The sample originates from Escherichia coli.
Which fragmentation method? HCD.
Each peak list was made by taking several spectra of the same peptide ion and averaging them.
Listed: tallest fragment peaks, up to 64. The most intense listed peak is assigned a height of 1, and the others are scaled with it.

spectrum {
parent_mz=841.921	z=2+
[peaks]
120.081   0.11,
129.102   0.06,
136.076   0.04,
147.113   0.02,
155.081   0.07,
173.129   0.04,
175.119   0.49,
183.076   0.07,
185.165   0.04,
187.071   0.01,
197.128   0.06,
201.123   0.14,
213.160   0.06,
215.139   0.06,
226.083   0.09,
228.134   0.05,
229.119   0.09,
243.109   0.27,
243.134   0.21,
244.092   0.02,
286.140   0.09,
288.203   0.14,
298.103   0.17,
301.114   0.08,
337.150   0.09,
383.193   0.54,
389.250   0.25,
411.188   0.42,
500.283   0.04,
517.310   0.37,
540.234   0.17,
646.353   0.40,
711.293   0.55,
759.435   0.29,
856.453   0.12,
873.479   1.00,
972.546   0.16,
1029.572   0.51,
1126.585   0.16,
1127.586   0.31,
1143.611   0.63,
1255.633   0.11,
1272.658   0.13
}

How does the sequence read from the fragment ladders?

At charge 2+, a precursor m/z of 841.921 gives a neutral mass of 1681.827 Da.

y ions in order from the C-terminus, measured from water plus a proton (19.018):
y1 175.119: +156.101 = R
y2 288.203: +113.084 = L/I
y3 389.250: +101.047 = T
y4 517.310: +128.060 = Q
y5 646.353: +129.043 = E
y6 759.435: +113.082 = L/I
y7 873.479: +114.044 = N
y8 972.546: +99.067 = V
y9 1029.572: +57.026 = G
y10 1143.611: +114.039 = N
y11 1272.658: +129.047 = E
Spacing between the final y ion and MH+: 410.18 = a gap, not read here

b series, read from the N-terminus, starting from a proton (1.007):
b? 183.076: +182.069 = a gap, not read here
b? 298.103: +115.027 = D
b? 411.188: +113.085 = L/I
b? 540.234: +129.046 = E
b? 711.293: +171.059 = a gap (could be G + N, in either order)

So far the sequence reads {182.069}DLENGVNLEQTLR, with masses in place of the unread parts. I and L are not distinguished.

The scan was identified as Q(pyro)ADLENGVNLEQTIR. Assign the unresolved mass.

182.069: Q(pyro)A, 182.069 by calculation
Total: 1681.827 Da calculated, 1681.827 Da from the precursor.

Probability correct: 99%
Ion assignments:
873.479 y7
1143.611 y10
711.293 b7
383.193 a4
1029.572 y9
175.119 y1
411.188 b4
646.353 y5
517.310 y4
759.435 y6
389.250 y3
243.134 internal-LE
540.234 b5
298.103 b3
972.546 y8
1126.585 y10-NH3
288.203 y2
201.123 internal-DL-CO
1272.658 y11
856.453 y7-NH3
1255.633 y11-NH3
226.083 internal-EN-H2O
229.119 internal-DL
301.114 internal-ENG
183.076 b2
155.081 a2
215.139 internal-TI
197.128 internal-TI-H2O
228.134 internal-NL
500.283 y4-NH3
244.092 internal-EN
187.071 internal-AD